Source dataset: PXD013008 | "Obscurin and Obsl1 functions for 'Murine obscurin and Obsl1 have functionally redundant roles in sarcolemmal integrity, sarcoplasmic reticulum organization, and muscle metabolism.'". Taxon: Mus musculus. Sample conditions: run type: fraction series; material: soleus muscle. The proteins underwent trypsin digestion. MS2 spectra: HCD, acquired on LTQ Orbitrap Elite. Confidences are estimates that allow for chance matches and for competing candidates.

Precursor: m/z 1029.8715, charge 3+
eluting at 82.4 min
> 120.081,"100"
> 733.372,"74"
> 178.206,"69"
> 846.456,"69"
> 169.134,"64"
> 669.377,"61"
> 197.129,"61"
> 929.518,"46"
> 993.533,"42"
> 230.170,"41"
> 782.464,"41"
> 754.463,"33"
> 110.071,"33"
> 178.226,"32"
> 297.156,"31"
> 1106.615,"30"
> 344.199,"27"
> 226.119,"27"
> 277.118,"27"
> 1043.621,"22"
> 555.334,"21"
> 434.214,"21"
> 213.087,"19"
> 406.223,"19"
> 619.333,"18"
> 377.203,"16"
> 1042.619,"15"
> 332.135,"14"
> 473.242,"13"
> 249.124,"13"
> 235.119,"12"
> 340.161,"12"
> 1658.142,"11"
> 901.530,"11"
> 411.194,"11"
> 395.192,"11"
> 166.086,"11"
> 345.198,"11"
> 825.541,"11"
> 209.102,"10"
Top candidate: (tmt)-M(ox)LENIFLPVFEATINPQAHPDLSVF 0.85
Formula: C141[13C]4H220N31[15N]O40S
Calculated mass: 3086.5990 Da
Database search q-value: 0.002
Protein: AMP deaminase 1 (Ampd1, Q3V1D3)
Residues: 476-500
Observed mass: 3086.593 Da
Residues whose order the peaks leave open: L2-E3, P8-V24
Marked peaks: 166.09 is y1, 377.20 is b1, 619.33 is b3, 733.37 is b4, 846.46 is b5, 993.53 is b6, 1106.62 is b7, 434.21 is y8-H2O²⁺, 555.33 is b3-CH4SO, 669.38 is b4-CH4SO, 782.46 is b5-CH4SO, 1042.62 is b7-CH4SO, 297.16 is int PQA, 340.16 is int NPQ, 344.20 is int PVF, 473.24 is int PVFE, 110.07 is immonium H, 120.08 is immonium F, 230.17 is whole tag